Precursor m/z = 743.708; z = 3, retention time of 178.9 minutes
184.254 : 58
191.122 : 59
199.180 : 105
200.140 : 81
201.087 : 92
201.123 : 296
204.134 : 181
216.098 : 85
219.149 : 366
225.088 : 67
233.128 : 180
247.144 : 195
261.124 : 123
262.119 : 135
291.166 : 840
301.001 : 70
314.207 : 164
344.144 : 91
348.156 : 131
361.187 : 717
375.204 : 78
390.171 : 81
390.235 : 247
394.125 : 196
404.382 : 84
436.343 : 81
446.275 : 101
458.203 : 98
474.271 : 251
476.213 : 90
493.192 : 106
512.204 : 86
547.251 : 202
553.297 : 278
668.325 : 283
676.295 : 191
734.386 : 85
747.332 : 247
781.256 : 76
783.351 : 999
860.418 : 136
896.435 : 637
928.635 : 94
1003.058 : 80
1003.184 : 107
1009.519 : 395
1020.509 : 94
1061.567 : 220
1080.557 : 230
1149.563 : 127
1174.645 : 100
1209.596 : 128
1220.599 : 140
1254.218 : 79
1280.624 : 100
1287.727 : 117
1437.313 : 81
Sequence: VFNLPYSQAEALIDDYVSGK
Conf.: 0.99
Formula: C102H153N23O33
Calculated monoisotopic mass: 2228.1001 Da
Cleavages seen: 14 of 19
Observed mass: 2228.102 Da
Ions assigned:
mz,ion
201.087,int(AE)
204.134,y(2)+
216.098,int(SQ)
219.149,a(2)+
233.128,int(PY-CO)
247.144,b(2)+
261.124,int(PY)
262.119,int(FN)
291.166,y(3)+
344.144,int(IDD)
348.156,int(PYS)
361.187,b(3)+
375.204,int(FNL)
390.235,y(4)+
394.125,int(DDY)
446.275,a(4)+
474.271,b(4)+
476.213,int(PYSQ)
493.192,int(DDYV)
547.251,int(PYSQA)
553.297,y(5)+
668.325,y(6)+
676.295,int(PYSQAE)
734.386,b(6)+
783.351,y(7)+
896.435,y(8)+
1009.519,y(9)+
1020.509,b(9)+
1080.557,y(10)+
1149.563,b(10)+
1209.596,y(11)+
1220.599,b(11)+
Likely interfering peptide: TVLIM(ox)ELINNIAK (2+), giving b(2)+ 201.123, b(3)+ 314.207, y(9)+ 1061.567, y(10)+ 1174.645, y(11)+ 1287.727

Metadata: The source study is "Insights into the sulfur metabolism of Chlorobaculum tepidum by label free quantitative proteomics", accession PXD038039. This one is from Chlorobaculum tepidum TLS. Digestion: trypsin. Fragmented using HCD.